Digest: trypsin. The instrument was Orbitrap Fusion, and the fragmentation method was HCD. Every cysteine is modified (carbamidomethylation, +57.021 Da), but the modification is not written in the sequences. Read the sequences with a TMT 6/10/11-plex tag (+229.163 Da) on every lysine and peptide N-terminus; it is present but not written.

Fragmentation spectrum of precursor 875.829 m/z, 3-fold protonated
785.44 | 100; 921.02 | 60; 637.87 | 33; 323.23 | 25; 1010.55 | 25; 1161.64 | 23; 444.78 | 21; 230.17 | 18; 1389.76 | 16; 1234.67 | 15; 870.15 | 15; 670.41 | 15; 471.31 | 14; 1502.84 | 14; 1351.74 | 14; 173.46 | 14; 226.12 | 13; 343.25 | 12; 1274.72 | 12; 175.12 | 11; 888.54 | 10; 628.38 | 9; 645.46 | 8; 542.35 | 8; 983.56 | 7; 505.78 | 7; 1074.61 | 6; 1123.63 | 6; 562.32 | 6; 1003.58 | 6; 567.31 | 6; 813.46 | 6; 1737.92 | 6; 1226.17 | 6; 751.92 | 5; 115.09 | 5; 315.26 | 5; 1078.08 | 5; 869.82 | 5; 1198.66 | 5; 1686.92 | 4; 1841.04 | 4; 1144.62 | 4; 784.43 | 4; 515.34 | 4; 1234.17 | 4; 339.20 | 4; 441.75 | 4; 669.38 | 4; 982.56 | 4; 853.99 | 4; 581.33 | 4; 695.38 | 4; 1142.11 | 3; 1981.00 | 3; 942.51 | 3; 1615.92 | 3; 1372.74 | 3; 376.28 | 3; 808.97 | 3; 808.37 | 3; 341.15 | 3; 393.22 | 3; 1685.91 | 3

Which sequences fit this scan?
LQAQDPQILDISADQDKIR
How sure: very strong

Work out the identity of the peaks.
y1 (175.12) | PQ internal (226.12) | intact tag (230.17) | a1 (315.26) | y3++ (323.23) | PQI internal (339.20) | QDP internal (341.15) | b1 (343.25) | y5++ (444.78) | b2 (471.31) | b3 (542.35) | PQILD internal (567.31) | y8++ (581.33) | y9++ (637.87) | y3 (645.46) | b4 (670.41) | y10++ (695.38) | y11++ (751.92) | b5 (785.44) | prec-H2O+++ (869.82) | prec-NH3+++ (870.15) | y5 (888.54) | y14++ (921.02) | a7 (982.56) | y6 (1003.58) | b7 (1010.55) | y7 (1074.61) | y17++ (1078.08) | b8 (1123.63) | y18++ (1142.11) | y8-NH3 (1144.62) | y8 (1161.64) | b18++ (1226.17) | y9 (1274.72) | b10 (1351.74) | y10 (1389.76) | y11 (1502.84) | y12 (1615.92) | b14 (1737.92) | y14 (1841.04) | b16 (1981.00)